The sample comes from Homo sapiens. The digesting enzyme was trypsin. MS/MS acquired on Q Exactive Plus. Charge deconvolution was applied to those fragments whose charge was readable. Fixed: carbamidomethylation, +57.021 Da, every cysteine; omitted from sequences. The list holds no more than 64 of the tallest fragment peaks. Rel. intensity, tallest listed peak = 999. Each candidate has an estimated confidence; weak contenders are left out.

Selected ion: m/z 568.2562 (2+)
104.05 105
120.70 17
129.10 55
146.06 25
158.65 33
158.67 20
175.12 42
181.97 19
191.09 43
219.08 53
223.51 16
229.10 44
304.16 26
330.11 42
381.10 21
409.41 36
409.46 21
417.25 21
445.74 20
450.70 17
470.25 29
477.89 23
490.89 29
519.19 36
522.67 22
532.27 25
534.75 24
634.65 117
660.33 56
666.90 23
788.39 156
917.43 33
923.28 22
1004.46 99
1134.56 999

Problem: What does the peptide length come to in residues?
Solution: A total of 9 residues.

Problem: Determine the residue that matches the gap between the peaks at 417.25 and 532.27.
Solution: Observed difference: 115.02. Matching residue: aspartate (D). Residue mass: 115.03.

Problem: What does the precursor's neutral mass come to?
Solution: (m/z − 1.00728) × 2 = 1134.498 Da.

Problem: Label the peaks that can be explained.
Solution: 175.12 y1 +R; 304.16 y2 +E; 417.25 y3 +L; 532.27 y4 +D; 660.33 y5 +Q; 788.39 y6 +Q; 917.43 y7 +E; 1004.46 y8 +S; 219.08 b2 +MS; 330.11 b3-H2O; 191.09 a2; 104.05 imm(M)

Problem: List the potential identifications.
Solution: MSEQQDLER
Est. probability: 0.99

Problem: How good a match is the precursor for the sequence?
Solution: We calculate m/z 568.2560, so the error is +0.3 ppm.

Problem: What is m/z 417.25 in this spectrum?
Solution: The ion y3 accounts for m/z 417.25: the last 3 residues (LER), charge 1+.

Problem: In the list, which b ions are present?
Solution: b2.